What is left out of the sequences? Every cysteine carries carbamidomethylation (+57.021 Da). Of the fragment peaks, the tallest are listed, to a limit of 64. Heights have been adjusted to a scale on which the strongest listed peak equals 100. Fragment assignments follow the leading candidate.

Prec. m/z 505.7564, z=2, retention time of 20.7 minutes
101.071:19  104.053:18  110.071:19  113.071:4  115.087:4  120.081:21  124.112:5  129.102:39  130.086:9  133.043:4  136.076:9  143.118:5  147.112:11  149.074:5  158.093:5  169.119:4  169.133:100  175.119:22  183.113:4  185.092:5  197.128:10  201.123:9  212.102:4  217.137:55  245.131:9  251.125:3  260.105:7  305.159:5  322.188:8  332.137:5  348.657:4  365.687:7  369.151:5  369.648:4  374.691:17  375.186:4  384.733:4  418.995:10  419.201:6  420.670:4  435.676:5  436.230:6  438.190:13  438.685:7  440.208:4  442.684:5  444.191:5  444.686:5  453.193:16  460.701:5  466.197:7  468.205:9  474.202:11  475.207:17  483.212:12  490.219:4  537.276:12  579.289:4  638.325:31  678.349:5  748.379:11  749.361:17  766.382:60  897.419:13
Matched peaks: y(1) at 175.119; y(2) at 322.188; y(3) at 436.230; y(4) at 537.276; y(5) at 638.325; y(6) at 766.382; y(7) at 897.419; b(2) at 245.131; y(1)-NH3 at 158.093; y(2)-NH3 at 305.159; y(3)-NH3 at 419.201; y(6)-H2O at 748.379; y(6)-NH3 at 749.361; y(6)-H2O²⁺ at 374.691; y(6)-NH3²⁺ at 375.186; y(7)-H2O²⁺ at 440.208; a(2) at 217.137; internal-MQ at 260.105; Q immonium at 101.071; M immonium at 104.053; F immonium at 120.081
Candidate peptides:
#1 LMQTTNFR: almost certain
Chemical formula: C43H71N13O13S | Calculated mass: 1009.5015 Da | Protein: Glycerol-3-phosphate dehydrogenase [NAD(+)] (LOC100136539, Q98SJ9) | Position in protein: 180-187 | Stretches of unproven order: none

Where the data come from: Organism: Salmo salar. Cleaved with trypsin. MS/MS on Q Exactive, fragmentation by HCD.